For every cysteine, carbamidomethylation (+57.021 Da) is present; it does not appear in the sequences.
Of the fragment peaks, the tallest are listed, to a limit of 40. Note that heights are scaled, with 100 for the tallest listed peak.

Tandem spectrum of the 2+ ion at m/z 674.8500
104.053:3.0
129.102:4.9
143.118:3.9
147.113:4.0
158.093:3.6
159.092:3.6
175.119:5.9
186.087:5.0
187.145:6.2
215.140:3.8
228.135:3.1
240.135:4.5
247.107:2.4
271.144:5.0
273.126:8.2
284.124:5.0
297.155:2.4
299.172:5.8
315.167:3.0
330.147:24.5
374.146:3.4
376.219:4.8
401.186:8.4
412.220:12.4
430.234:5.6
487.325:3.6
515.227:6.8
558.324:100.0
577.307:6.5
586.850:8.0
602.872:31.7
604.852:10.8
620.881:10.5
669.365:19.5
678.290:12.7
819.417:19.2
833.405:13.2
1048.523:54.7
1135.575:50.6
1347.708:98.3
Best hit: [Formyl]-IMGANYIPGEKK (prob. 90%)
PTMs: formylation on the N-terminus | Chemical formula: C60H97N15O18S | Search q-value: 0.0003 | From protein: Elongation factor Tu, chloroplastic (CHLRE_12g516200v5, A8JHX9) | Protein positions: 413-424 | Species: Chlamydomonas reinhardtii | Measured neutral mass: 1347.685 Da | Order not fixed by the main ion series: I1-M2, P8-K11
Peak assignments: {"147.113": "y1", "558.324": "y5", "273.126": "b2", "330.147": "b3", "401.186": "b4", "515.227": "b5", "678.290": "b6", "129.102": "y1-H2O", "284.124": "PGE internal", "297.155": "GEK-H2O internal", "315.167": "GEK internal", "374.146": "MGAN internal", "412.220": "PGEK internal", "104.053": "imm M"}

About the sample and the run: The sample material stems from Chlamydomonas reinhardtii. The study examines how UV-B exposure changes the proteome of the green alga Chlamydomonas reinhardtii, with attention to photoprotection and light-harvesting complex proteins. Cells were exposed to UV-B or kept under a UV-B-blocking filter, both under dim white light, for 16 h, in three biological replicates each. Proteins were cut into peptides with trypsin. Spectrometer: Q Exactive HF.